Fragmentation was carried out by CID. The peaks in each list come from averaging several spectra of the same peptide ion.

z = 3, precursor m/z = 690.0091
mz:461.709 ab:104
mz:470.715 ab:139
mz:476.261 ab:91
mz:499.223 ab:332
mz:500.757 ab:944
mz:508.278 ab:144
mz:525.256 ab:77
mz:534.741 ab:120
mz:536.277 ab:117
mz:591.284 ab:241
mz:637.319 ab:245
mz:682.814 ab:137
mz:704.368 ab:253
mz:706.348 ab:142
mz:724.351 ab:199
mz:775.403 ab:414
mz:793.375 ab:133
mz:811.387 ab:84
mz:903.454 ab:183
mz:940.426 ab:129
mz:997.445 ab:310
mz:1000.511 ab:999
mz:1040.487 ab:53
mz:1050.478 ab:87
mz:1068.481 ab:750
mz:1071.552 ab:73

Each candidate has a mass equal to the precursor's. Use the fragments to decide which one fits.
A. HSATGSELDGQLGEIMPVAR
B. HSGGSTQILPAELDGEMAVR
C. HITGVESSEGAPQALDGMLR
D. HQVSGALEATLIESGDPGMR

Answer: C, HITGVESSEGAPQALDGMLR. Matched b and y ions per candidate: 0 for A, 2 for B, 20 for C and 0 for D.

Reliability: very strong, 99%
Ion assignments: {"y9": 1000.51, "y9 2+": 500.76, "b11": 1068.48, "y7": 775.40, "b10 2+": 499.22, "b10": 997.45, "y6": 704.37, "b6": 637.32, "y5": 591.28, "b7": 724.35, "y8": 903.45, "b5": 508.28, "b7-H2O": 706.35, "b9 2+": 470.72, "b14 2+": 682.81, "b8-H2O": 793.38, "b9": 940.43, "b11 2+": 534.74, "y10 2+": 536.28, "b9-H2O 2+": 461.71, "y4": 476.26, "b11-H2O": 1050.48, "b8": 811.39, "int. PQALD": 525.26, "y10": 1071.55, "a11": 1040.49}